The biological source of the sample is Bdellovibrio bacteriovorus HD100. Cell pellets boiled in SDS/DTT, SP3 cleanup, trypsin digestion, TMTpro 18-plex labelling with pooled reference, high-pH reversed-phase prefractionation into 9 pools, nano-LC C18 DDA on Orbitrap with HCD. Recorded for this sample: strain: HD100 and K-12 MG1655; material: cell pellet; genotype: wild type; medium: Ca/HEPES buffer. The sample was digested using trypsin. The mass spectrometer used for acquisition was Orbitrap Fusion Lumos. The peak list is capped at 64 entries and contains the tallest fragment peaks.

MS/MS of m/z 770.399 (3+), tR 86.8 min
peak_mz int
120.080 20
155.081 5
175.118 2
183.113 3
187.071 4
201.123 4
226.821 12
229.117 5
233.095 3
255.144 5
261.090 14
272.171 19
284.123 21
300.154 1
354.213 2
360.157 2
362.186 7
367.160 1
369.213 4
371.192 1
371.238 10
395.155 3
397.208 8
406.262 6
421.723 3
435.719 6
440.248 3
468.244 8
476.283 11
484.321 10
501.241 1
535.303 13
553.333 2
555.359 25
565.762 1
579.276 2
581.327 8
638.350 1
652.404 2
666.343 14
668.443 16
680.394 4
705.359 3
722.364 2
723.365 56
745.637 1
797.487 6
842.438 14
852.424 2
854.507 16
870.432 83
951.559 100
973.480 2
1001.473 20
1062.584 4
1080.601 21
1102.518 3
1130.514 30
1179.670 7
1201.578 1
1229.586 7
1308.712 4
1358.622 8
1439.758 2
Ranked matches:
  (tmtpro)-TEMGFMEVEPGEIALVPR (prob. 0.99)
Modified residues: a TMTpro tag on the N-terminus; Molecular formula: C96[13C]7H166N22[15N]2O31S2; Monoisotopic mass: 2308.1768 Da; Share of listed intensity explained: 91%; Bonds covered: 17 of 17; Species: Bdellovibrio bacteriovorus; Neutral mass: 2308.175 Da; Residues whose order the peaks leave open: none
Peak labels:
imm(F) 120.080
int. PG 155.081
y1 175.118
int. GE 187.071
int. EV-CO 201.123
int. EV 229.117
int. EM-CO 233.095
y2-NH3 255.144
int. EM 261.090
y2 272.171
int. EPG 284.123
int. GEI 300.154
y3-NH3 354.213
int. MEV 360.157
int. GEIA 371.192
y3 371.238
int. PGEI 397.208
b1 406.262
int. PGEIA 468.244
y9^2+ 476.283
y4 484.321
b2 535.303
y5 555.359
y11-H2O^2+ 581.327
a3 638.350
b3 666.343
y6 668.443
b4-H2O 705.359
b4 723.365
y7 797.487
a5 842.438
b5-H2O 852.424
y8 854.507
b5 870.432
y9 951.559
a6 973.480
b6 1001.473
y10-H2O 1062.584
y10 1080.601
a7 1102.518
b7 1130.514
y11 1179.670
b8 1229.586
y12 1308.712
b9 1358.622
y13 1439.758